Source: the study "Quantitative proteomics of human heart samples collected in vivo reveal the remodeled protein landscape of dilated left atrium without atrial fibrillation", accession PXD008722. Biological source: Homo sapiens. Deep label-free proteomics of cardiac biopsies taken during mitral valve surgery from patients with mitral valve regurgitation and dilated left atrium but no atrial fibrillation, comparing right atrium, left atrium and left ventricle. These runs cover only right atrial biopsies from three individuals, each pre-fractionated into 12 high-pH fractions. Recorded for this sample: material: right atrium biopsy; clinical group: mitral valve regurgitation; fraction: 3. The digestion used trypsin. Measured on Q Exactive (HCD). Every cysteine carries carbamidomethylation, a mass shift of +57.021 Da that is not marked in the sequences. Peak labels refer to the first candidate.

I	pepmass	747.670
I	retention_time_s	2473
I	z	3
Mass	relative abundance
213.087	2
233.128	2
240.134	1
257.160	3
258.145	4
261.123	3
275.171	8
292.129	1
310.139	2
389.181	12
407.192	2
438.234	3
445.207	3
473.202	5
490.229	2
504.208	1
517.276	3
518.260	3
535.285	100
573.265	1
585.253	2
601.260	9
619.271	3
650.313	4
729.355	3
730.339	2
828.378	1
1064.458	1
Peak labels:
828.38,y6
1064.46,y17²⁺
585.25,b10²⁺
Rank 1: IDDGHRLCSDLMNCLHER
Match confidence: low, 60%
Runners-up: something else (low, 40%)
Measured neutral mass: 2239.988 Da